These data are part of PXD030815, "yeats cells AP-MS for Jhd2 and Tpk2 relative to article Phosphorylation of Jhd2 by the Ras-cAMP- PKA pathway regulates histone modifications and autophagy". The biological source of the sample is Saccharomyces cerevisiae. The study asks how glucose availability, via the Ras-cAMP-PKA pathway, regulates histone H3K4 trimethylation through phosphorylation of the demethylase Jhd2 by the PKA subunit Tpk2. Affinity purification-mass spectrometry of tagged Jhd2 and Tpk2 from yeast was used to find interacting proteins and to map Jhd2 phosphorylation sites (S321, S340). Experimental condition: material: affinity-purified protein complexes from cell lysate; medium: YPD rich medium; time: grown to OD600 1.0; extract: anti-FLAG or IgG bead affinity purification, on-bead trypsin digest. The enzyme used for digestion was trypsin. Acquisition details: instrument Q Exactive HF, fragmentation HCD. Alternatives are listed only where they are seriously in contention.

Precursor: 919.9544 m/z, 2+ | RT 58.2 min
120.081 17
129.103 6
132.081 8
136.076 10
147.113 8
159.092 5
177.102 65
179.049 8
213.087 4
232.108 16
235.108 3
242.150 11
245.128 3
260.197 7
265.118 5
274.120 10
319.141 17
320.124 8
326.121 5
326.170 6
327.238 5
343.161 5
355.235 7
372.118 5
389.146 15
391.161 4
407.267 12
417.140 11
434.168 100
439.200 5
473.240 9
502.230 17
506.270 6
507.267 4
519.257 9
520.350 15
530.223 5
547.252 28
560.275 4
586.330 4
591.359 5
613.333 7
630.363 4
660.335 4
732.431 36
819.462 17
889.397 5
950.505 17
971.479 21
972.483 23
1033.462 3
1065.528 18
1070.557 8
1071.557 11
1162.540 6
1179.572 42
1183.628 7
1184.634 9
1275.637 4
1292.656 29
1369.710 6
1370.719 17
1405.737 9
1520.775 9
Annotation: 434.17 b3, 177.10 a1, 1179.57 y10, 732.43 y6, 1292.66 y11, 547.25 b4, 1065.53 y9, 950.51 y8, 319.14 b2, 120.08 imm(F), 819.46 y7, 520.35 y4, 407.27 y3, 417.14 b3-NH3, 519.26 a4, 1520.78 y13, 1405.74 y12, 473.24 internal PDLF, 147.11 y1, 260.20 y2, 129.10 y1-H2O, 326.17 internal PDL, 1162.54 y10-NH3, 343.16 internal NDL, 530.22 b4-NH3, 1275.64 y11-NH3, 660.34 b5, 213.09 internal PD
Top candidate: (+57.02)-FNDLLNDMSPDLFIK
Match probability: 0.65
Other possibilities: none